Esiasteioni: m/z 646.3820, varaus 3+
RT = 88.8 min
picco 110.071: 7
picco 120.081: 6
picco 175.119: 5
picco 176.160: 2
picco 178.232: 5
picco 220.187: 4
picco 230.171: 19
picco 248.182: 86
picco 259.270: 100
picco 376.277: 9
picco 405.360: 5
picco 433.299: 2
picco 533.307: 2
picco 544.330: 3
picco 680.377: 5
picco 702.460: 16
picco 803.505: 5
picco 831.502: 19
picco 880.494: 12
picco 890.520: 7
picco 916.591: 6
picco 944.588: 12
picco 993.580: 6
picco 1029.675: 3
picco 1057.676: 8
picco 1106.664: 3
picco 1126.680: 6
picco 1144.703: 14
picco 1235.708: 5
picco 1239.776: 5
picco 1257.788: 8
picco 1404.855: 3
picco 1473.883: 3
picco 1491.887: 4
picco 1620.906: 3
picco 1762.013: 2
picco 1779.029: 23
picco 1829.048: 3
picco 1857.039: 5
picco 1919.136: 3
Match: (+229.16)-K(+229.16)DELISLFSISAR
Reliability: probable, 90%
Runners-up: nothing close
PTMs: a TMT 6/10/11-plex tag on the N-terminus and a TMT 6/10/11-plex tag on K1
Monoisotopic mass: 1936.1399 Da
Mass error: -8.1 ppm
Share of listed intensity explained: 38%
Bonds covered: 9 of 12
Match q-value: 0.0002
Protein: Uncharacterized PIN and TRAM-domain containing protein YacL (yacL, Q06754)
Protein positions: 136-148
Organism: Bacillus subtilis
Neutral mass: 1936.124 Da
Stretches of unproven order: K1-D2, I10-A12
Peaks accounted for:
picco 110.071: 7 ?
picco 120.081: 6 immonium F
picco 175.119: 5 y1
picco 176.160: 2 ?
picco 178.232: 5 ?
picco 220.187: 4 ?
picco 230.171: 19 cleaved tag
picco 248.182: 86 ?
picco 259.270: 100 ?
picco 376.277: 9 ?
picco 405.360: 5 ?
picco 433.299: 2 ?
picco 533.307: 2 y5
picco 544.330: 3 ?
picco 680.377: 5 y6
picco 702.460: 16 b2
picco 803.505: 5 a3
picco 831.502: 19 b3
picco 880.494: 12 y8
picco 890.520: 7 ?
picco 916.591: 6 a4
picco 944.588: 12 b4
picco 993.580: 6 y9
picco 1029.675: 3 a5
picco 1057.676: 8 b5
picco 1106.664: 3 y10
picco 1126.680: 6 ?
picco 1144.703: 14 b6
picco 1235.708: 5 y11
picco 1239.776: 5 b7-H2O
picco 1257.788: 8 b7
picco 1404.855: 3 b8
picco 1473.883: 3 b9-H2O
picco 1491.887: 4 b9
picco 1620.906: 3 ?
picco 1762.013: 2 ?
picco 1779.029: 23 ?
picco 1829.048: 3 ?
picco 1857.039: 5 ?
picco 1919.136: 3 ?

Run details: Sample source (organism): Bacillus subtilis PY79. Sample conditions: strain: PY79; material: mature spores; extract: high pH reversed-phase peptide fraction; fraction: 8. Digestion of the proteins employed trypsin. The peptides were measured on Orbitrap Fusion.